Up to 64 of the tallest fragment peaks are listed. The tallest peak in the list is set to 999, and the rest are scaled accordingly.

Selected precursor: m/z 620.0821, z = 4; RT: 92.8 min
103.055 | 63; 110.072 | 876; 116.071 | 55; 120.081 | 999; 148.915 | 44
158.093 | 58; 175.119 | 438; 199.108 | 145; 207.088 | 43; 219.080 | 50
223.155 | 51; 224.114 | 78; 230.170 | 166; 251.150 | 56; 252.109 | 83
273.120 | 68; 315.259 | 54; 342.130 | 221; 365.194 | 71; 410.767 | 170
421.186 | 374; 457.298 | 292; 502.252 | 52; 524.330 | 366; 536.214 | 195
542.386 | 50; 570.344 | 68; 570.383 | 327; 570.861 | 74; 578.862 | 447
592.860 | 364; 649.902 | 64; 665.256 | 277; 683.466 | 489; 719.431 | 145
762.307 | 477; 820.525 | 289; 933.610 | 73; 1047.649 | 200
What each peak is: 175.119 y1 +R, 421.186 y3 +MD, 536.214 y4 +D, 665.256 y5 +E, 762.307 y6 +P, 457.298 b2 +(+229.16)-IN, 570.383 b3 +L, 683.466 b4 +I, 820.525 b5 +H, 410.767 b5²⁺, 933.610 b6 +L, 1047.649 b7 +N, 524.330 b7²⁺, 592.860 b8²⁺ +H, 158.093 y1-NH3, 273.120 y2-NH3, 719.431 b11-H2O²⁺, 315.259 a1, 542.386 a3, 223.155 int. IH-CO, 224.114 int. NH-CO, 251.150 int. IH, 252.109 int. NH, 342.130 int. PED, 365.194 int. HLN, 502.252 int. HLNH, 110.072 Imm-H, 120.081 Imm-F, 230.170 tag ion
Potential peptides:
- (+229.16)-INLIHLNHIASLFPEDMDR	99%
Precursor error: -4.3 ppm
Bonds covered: 12 of 18
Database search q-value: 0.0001
Protein's organism: Danio rerio
Residues the ladder does not order: I1-N2, I9-F13, M17-D18

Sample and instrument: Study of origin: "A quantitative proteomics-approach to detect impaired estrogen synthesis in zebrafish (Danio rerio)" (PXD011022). The sample was obtained from Danio rerio. The enzyme used for digestion was trypsin. The data come from Q Exactive.